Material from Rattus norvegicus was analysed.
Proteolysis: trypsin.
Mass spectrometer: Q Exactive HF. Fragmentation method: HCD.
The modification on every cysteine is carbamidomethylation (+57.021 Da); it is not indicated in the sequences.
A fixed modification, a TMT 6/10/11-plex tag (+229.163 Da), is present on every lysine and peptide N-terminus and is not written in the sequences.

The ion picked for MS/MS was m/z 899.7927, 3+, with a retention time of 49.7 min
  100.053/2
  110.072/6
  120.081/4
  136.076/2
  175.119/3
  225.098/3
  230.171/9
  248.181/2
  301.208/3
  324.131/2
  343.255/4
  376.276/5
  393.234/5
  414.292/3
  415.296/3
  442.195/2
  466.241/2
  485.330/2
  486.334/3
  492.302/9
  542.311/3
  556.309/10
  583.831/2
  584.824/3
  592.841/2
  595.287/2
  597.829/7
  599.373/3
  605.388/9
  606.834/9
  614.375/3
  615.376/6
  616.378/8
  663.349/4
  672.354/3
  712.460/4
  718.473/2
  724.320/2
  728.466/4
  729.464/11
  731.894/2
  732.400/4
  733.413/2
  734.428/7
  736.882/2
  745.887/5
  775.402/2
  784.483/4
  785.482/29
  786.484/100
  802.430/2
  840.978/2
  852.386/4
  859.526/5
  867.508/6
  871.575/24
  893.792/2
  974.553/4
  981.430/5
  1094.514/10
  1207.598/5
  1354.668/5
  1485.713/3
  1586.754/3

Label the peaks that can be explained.
y1 = 175.119, y3 = 466.241, y4 = 595.287, y6 = 852.386, y7 = 981.430, y8 = 1094.514, y9 = 1207.598, y10 = 1354.668, y11 = 1485.713, y12 = 1586.754, b1 = 343.255, b3 = 599.373, b4 = 712.460, b5 = 859.526, b6 = 974.553, b7 2+ = 556.309, b8 2+ = 606.834, b9 2+ = 672.354, b10 2+ = 745.887, b11 2+ = 802.430, b8-H2O 2+ = 597.829, b9-H2O 2+ = 663.349, b10-H2O 2+ = 736.882, prec-H2O 3+ = 893.792, imm(H) = 110.072, imm(F) = 120.081, imm(Y) = 136.076, cleaved tag = 230.171

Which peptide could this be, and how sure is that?
LQQLFN[+0.9840]HTMFILEQEEYQR, 0.99

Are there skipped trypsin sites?
No missed cleavages.